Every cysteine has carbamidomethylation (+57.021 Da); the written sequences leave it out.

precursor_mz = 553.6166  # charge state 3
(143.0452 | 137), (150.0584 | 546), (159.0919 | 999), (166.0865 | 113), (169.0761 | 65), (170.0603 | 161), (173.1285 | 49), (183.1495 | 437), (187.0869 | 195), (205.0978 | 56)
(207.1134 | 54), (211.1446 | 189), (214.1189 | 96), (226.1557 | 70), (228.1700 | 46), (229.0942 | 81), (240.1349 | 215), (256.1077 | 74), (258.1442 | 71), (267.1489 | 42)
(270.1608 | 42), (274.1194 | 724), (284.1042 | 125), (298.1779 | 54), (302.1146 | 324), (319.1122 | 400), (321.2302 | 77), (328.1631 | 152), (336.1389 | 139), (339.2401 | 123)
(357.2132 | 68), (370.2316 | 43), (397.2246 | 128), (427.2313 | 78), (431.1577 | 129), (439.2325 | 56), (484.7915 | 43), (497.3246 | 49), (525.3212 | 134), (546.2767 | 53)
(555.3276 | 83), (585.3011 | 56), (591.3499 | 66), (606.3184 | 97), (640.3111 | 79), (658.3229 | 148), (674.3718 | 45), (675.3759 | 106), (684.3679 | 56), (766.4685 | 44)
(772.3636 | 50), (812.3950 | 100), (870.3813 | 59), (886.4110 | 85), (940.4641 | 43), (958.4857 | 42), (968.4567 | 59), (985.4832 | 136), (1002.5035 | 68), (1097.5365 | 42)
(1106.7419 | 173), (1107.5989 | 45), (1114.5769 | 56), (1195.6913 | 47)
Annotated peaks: 150.0584: y1+; 336.1389: y2+; 546.2767: y4+; 674.3718: y5+; 302.1146: b2+; 431.1577: b3+; 658.3229: b5+; 772.3636: b6+; 886.4110: b7+; 985.4832: b8+; 284.1042: b2-H2O+; 640.3111: b5-H2O+; 968.4567: b8-NH3+; 274.1194: a2+; 183.1495: internal PI-CO; 211.1446: internal PI; 214.1189: internal VN; 226.1557: internal KP; 228.1700: internal KV; 229.0942: internal NN; 240.1349: internal EK-H2O; 258.1442: internal EK; 328.1631: internal VNN; 339.2401: internal KPI; 357.2132: internal EKV; 397.2246: internal PIW; 427.2313: internal VNNV; 525.3212: internal KPIW; 159.0919: imm(W)
ID: DWEKVNNVKPIWM (0.99)
Modifications: none
Formula: C77H115N19O20S
Precursor mass error: -0.4 ppm
Intensity explained: 66%
Bonds covered: 9 of 12
From protein: Endoplasmin homolog (enpl-1, Q22235)
Taxon: Caenorhabditis elegans
Precursor neutral mass: 1657.828 Da
Stretches of unproven order: D1-W2, K4-V5, P10-I11

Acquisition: The sample was taken from Caenorhabditis elegans. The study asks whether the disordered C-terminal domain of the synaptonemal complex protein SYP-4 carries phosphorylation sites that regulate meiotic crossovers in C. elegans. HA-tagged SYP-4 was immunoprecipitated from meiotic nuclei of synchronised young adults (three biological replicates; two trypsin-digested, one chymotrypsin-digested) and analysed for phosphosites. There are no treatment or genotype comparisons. Recorded for this sample: strain: syp-4::ha(ie29); gfp::cosa-1(meIs8); genotype: HA-tagged SYP-4, GFP-tagged COSA-1; material: meiotic nuclei from germline; time: young adult (48 hours after L1); medium: peptone-enriched nematode growth medium with E. coli OP50; treatment: bait: anti-HA antibody (SYP-4::HA); extract: anti-HA immunoprecipitation, in-gel digestion. The protease used was chymotrypsin.